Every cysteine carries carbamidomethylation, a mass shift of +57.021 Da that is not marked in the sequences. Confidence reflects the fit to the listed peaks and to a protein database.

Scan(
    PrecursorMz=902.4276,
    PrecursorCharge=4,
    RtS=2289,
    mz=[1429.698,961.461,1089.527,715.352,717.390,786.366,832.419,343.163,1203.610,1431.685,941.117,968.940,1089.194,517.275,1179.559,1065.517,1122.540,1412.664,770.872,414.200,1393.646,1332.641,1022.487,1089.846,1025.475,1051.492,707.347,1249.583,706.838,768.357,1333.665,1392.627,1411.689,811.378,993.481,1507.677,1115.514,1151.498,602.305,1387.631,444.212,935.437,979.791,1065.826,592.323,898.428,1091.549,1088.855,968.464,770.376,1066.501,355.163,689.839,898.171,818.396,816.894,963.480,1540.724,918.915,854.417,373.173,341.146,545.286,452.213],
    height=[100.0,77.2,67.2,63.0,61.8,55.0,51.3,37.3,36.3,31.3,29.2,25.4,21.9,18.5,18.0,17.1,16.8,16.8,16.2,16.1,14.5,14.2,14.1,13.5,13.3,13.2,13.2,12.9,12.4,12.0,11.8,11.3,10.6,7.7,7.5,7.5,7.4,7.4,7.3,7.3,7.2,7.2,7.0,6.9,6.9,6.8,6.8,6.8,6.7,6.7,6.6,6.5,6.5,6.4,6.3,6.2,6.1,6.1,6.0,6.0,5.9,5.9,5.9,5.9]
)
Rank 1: DQVAEKDPTQHKEDEGEIQPENKEDSIENVR [confident, 99%]
Elemental formula: C148H236N44O61; Matched intensity: 78%; Source protein: Shootin-1 (SHTN1, A0MZ66); Position in protein: 594-624; Observed mass: 3605.681 Da
Fragment assignments: 341.146 -> internal PEN, 343.163 -> b3, 355.163 -> internal QPE, 373.173 -> internal EKD, 414.200 -> b4, 444.212 -> internal AEKD, 517.275 -> y4, 545.286 -> y9++, 592.323 -> internal PTQHK, 602.305 -> y10++, 706.838 -> y12-NH3++, 715.352 -> y12++, 717.390 -> y6, 768.357 -> b7-H2O, 770.376 -> y13-H2O++, 770.872 -> y13-NH3++, 786.366 -> b7, 811.378 -> b14++, 816.894 -> y28++++, 832.419 -> y7, 898.171 -> precursor-NH3++++, 898.428 -> precursor-NH3++++ iso1, 941.117 -> y24+++, 961.461 -> y8, 968.940 -> b17++, 993.481 -> y17++, 1025.475 -> b18++, 1088.855 -> y28+++, 1089.194 -> y28+++ iso1, 1089.527 -> y28+++ iso2, 1115.514 -> y19++, 1179.559 -> y20++, 1203.610 -> y10, 1249.583 -> b11, 1332.641 -> y11, 1411.689 -> y12-H2O, 1412.664 -> y12-NH3, 1429.698 -> y12, 1540.724 -> y13-NH3

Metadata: Taxonomy: Homo sapiens. Sample details: material: cultured colon cancer cells; method: Q Exactive LC-MS/MS. Proteins were subjected to digestion with trypsin. The fragmentation method was HCD.